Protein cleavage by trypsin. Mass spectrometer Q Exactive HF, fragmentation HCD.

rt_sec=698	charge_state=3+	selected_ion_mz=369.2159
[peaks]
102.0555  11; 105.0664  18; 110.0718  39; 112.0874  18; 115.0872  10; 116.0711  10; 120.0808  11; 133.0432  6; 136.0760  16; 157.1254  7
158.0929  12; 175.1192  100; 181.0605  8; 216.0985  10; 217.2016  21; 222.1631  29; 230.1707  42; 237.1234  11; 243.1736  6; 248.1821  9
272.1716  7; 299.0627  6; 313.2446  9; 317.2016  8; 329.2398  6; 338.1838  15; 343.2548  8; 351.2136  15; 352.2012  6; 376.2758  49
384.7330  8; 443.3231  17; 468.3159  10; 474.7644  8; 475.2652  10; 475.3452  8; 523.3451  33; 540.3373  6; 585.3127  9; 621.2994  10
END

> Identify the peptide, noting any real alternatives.
[TMT6plex]-VRPGEYR
Confidence: 0.95

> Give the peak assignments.
175.1192 [y1], 230.1707 [cleaved tag], 112.0874 [immonium R-17], 136.0760 [immonium Y], 338.1838 [y2], 158.0929 [y1-17], 102.0555 [immonium E], 621.2994 [y5], 468.3159 [b2-17], 384.7330 [b5^2], 243.1736 [b2^2], 329.2398 [b1]

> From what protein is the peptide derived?
RING-type E3 ubiquitin transferase (Rlim, F7EY25), residues 326 to 332.

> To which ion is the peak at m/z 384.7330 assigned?
The ion b5^2 accounts for m/z 384.7330: the first 5 residues (VRPGE), charge 2+.

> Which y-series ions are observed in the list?
y1, y2 and y5.